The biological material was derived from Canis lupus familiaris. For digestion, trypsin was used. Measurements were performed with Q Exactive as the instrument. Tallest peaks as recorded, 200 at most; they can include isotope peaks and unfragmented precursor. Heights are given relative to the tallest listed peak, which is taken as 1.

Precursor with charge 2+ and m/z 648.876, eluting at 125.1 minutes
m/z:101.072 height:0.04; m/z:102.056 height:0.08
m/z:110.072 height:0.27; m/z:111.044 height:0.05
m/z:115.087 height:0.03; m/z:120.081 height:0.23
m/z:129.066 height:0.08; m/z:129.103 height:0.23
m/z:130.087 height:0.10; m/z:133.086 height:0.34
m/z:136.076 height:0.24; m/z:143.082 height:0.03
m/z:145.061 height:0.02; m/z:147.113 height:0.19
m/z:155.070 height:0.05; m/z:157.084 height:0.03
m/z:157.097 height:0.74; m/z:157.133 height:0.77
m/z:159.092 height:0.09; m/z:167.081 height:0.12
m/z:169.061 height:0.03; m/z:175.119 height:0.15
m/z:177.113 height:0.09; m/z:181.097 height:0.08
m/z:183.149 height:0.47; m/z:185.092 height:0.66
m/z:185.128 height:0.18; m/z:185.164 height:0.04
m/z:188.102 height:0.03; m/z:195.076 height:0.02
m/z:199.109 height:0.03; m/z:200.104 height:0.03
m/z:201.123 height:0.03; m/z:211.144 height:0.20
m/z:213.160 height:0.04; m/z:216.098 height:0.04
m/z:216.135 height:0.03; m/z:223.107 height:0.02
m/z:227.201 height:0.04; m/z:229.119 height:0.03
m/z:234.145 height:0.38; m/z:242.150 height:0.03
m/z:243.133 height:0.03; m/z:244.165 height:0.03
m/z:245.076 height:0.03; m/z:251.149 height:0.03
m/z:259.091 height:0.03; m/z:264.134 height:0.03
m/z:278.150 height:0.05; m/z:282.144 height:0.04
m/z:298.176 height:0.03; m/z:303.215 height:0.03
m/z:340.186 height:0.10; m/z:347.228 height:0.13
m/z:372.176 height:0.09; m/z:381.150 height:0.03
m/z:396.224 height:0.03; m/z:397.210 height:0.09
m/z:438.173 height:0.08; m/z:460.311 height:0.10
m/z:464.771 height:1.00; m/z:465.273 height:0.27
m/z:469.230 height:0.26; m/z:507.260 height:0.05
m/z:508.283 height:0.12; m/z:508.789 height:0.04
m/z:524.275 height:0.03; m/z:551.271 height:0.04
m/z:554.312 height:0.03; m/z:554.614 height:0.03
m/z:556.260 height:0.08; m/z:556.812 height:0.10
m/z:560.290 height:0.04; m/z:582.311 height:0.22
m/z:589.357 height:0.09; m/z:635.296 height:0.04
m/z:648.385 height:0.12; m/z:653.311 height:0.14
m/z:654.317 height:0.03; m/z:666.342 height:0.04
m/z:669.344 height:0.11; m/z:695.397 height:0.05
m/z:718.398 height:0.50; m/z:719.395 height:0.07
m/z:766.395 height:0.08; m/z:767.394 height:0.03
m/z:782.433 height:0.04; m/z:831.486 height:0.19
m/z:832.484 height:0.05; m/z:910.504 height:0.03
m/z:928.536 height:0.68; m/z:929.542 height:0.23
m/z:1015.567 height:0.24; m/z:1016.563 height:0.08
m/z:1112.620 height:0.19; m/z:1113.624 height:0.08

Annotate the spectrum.
147.11 = y1 +K, 234.15 = y2 +S, 347.23 = y3 +I, 460.31 = y4 +I, 589.36 = y5 +E, 718.40 = y6 +E, 831.49 = y7 +I, 928.54 = y8 +P, 464.77 = y8++, 1015.57 = y9 +S, 508.28 = y9++, 1112.62 = y10 +P, 556.81 = y10++, 185.13 = b2 +AL, 129.10 = y1-H2O, 130.09 = y1-NH3, 216.14 = y2-H2O, 157.13 = a2, 157.10 = int(PS-CO), 167.08 = int(PS-H2O), 183.15 = int(LP-CO), 185.09 = int(PS), 201.12 = int(IS), 211.14 = int(LP), 243.13 = int(IE), 259.09 = int(EE), 264.13 = int(PSP-H2O), 282.14 = int(PSP), 298.18 = int(LPS), 340.19 = int(PIE), 372.18 = int(IEE), 469.23 = int(PIEE), 524.28 = int(PSPIE), 582.31 = int(PIEEI), 653.31 = int(PSPIEE), 695.40 = int(PIEEII), 102.06 = imm(E), 465.27 = y8++ 13C, 508.79 = y9++ 13C, 654.32 = int(PSPIEE) 13C, 719.40 = y6 13C, 832.48 = y7 13C, 929.54 = y8 13C, 1016.56 = y9 13C, 1113.62 = y10 13C

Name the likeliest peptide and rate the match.
ALPSPIEEIISK
ID confidence: 99%

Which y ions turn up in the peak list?
y1, y2, y3, y4, y5, y6, y7, y8, y9 and y10.